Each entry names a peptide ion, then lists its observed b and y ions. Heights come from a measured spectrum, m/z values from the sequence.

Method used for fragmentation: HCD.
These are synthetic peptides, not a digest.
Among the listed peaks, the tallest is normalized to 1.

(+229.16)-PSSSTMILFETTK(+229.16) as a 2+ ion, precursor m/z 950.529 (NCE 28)
BEGIN PEAKS
376.276, 0.59 [y1]
414.255, 0.21 [b2]
477.323, 0.34 [y2]
501.287, 0.20 [b3]
578.371, 0.75 [y3]
588.319, 0.27 [b4]
689.367, 0.28 [b5]
707.414, 0.46 [y4]
820.407, 0.52 [b6]
854.482, 0.67 [y5]
933.491, 1.00 [b7]
967.566, 0.82 [y6]
1046.575, 0.49 [b8]
1080.650, 0.26 [y7]
1193.644, 0.18 [b9]
1211.691, 0.12 [y8]
1312.738, 0.11 [y9]
1322.686, 0.22 [b10]
1399.770, 0.11 [y10]
1423.734, 0.13 [b11]
END PEAKS

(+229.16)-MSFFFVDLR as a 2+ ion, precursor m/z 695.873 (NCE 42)
BEGIN PEAKS
175.119, 0.31 [y1]
288.203, 1.00 [y2]
361.211, 0.13 [b1]
403.230, 0.02 [y3]
448.243, 0.14 [b2]
595.311, 0.18 [b3]
649.367, 0.01 [y5]
742.380, 0.20 [b4]
796.435, 0.01 [y6]
889.448, 0.11 [b5]
943.504, 0.01 [y7]
988.516, 0.01 [b6]
1030.536, 0.03 [y8]
1103.543, 0.06 [b7]
1216.627, 0.01 [b8]
END PEAKS

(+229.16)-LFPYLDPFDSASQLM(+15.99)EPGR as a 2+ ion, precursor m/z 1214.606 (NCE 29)
BEGIN PEAKS
175.119, 0.02 [y1]
329.193, 0.22 [y3]
343.254, 0.40 [b1]
458.236, 0.03 [y4]
490.323, 0.73 [b2]
587.375, 0.02 [b3]
605.271, 0.02 [y5]
718.355, 0.02 [y6]
725.835, 0.01 [y13++]
750.439, 0.11 [b4]
846.414, 0.02 [y7]
863.523, 0.16 [b5]
933.446, 0.03 [y8]
969.949, 0.04 [y17++]
978.550, 1.00 [b6]
1004.483, 0.02 [y9]
1043.483, 0.07 [y18++]
1091.515, 0.24 [y10]
1206.542, 0.03 [y11]
1222.671, 0.02 [b8]
1337.698, 0.20 [b9]
1353.610, 0.01 [y12]
1424.730, 0.01 [b10]
1450.663, 0.65 [y13]
1495.767, 0.02 [b11]
1565.690, 0.09 [y14]
1582.799, 0.01 [b12]
1678.774, 0.03 [y15]
1710.858, 0.02 [b13]
1823.942, 0.02 [b14]
1841.837, 0.01 [y16]
1938.890, 0.16 [y17]
END PEAKS

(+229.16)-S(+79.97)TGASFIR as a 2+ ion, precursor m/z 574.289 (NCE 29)
BEGIN PEAKS
175.119, 1.00 [y1]
288.203, 0.10 [y2]
397.169, 0.46 [b1]
435.271, 0.11 [y3]
522.303, 0.16 [y4]
555.238, 0.07 [b3]
593.341, 0.09 [y5]
626.275, 0.21 [b4]
650.362, 0.30 [y6]
713.307, 0.11 [b5]
751.410, 0.55 [y7]
860.375, 0.16 [b6]
973.459, 0.28 [b7]
END PEAKS

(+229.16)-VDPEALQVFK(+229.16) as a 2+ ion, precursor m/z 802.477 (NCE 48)
BEGIN PEAKS
329.239, 0.31 [b1]
376.276, 0.23 [y1]
444.266, 1.00 [b2]
523.344, 0.23 [y2]
541.318, 0.04 [b3]
622.413, 0.09 [y3]
670.361, 0.20 [b4]
741.398, 0.18 [b5]
750.471, 0.04 [y4]
854.482, 0.07 [b6]
863.555, 0.02 [y5]
934.592, 0.01 [y6]
982.541, 0.05 [b7]
1160.688, 0.02 [y8]
END PEAKS

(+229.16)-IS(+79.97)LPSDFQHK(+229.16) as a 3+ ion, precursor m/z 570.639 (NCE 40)
BEGIN PEAKS
257.171, 0.57 [y2++]
321.200, 0.02 [y3++]
343.254, 0.21 [b1]
376.276, 1.00 [y1]
394.734, 0.09 [y4++]
452.248, 0.03 [y5++]
495.764, 0.02 [y6++]
510.253, 0.06 [b2]
513.335, 0.84 [y2]
600.832, 0.01 [y8++]
623.337, 0.09 [b3]
641.393, 0.08 [y3]
788.462, 0.04 [y4]
903.489, 0.02 [y5]
922.448, 0.12 [b6]
1069.517, 0.02 [b7]
1087.573, 0.03 [y7]
END PEAKS

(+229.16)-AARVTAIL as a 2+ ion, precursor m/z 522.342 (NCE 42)
BEGIN PEAKS
132.102, 0.35 [y1]
245.186, 0.38 [y2]
301.207, 0.33 [b1]
314.211, 0.05 [b4++]
364.734, 0.66 [b5++]
372.244, 0.27 [b2]
400.253, 1.00 [b6++]
456.795, 0.47 [b7++]
528.346, 0.08 [b3]
672.440, 0.03 [y6]
728.462, 0.24 [b5]
743.477, 0.11 [y7]
799.499, 0.29 [b6]
912.583, 0.04 [b7]
END PEAKS

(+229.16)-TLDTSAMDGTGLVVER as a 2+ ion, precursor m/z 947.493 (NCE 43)
BEGIN PEAKS
175.119, 0.75 [y1]
304.162, 0.10 [y2]
331.218, 0.53 [b1]
403.230, 0.11 [y3]
444.302, 0.19 [b2]
502.298, 0.08 [y4]
559.329, 0.69 [b3]
615.382, 0.03 [y5]
660.377, 0.15 [b4]
672.404, 0.07 [y6]
747.409, 0.23 [b5]
818.446, 0.29 [b6]
830.473, 1.00 [y8]
945.500, 0.07 [y9]
949.486, 0.11 [b7]
1064.513, 0.13 [b8]
1076.541, 0.03 [y10]
1121.535, 0.05 [b9]
1147.578, 0.04 [y11]
1222.582, 0.03 [b10]
1234.610, 0.04 [y12]
1279.604, 0.10 [b11]
1335.657, 0.16 [y13]
1450.684, 0.05 [y14]
END PEAKS

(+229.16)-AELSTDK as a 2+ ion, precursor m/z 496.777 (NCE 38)
BEGIN PEAKS
147.113, 1.00 [y1]
262.140, 0.87 [y2]
301.207, 0.24 [b1]
363.187, 0.26 [y3]
430.250, 0.98 [b2]
450.219, 0.15 [y4]
543.334, 0.87 [b3]
630.366, 0.81 [b4]
731.414, 0.34 [b5]
846.441, 0.75 [b6]
END PEAKS

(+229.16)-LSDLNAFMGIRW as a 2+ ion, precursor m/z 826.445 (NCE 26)
BEGIN PEAKS
343.254, 0.38 [b1]
361.198, 0.08 [y2]
430.286, 0.08 [b2]
531.304, 0.06 [y4]
545.313, 1.00 [b3]
658.397, 0.07 [b4]
662.344, 0.03 [y5]
724.400, 0.53 [b11++]
772.440, 0.06 [b5]
809.413, 0.05 [y6]
843.477, 0.10 [b6]
990.546, 0.08 [b7]
994.493, 0.09 [y8]
1107.577, 0.42 [y9]
1121.586, 0.07 [b8]
1291.692, 0.06 [b10]
1309.636, 0.10 [y11]
END PEAKS

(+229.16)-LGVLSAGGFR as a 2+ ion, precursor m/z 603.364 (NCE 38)
BEGIN PEAKS
175.119, 1.00 [y1]
322.187, 0.06 [y2]
343.254, 0.71 [b1]
379.209, 0.05 [y3]
400.276, 0.55 [b2]
436.230, 0.13 [y4]
499.344, 0.76 [b3]
507.267, 0.14 [y5]
594.299, 0.19 [y6]
612.428, 0.60 [b4]
699.460, 0.45 [b5]
707.383, 0.39 [y7]
770.497, 0.19 [b6]
806.452, 0.14 [y8]
827.519, 0.27 [b7]
863.473, 0.99 [y9]
884.540, 0.49 [b8]
END PEAKS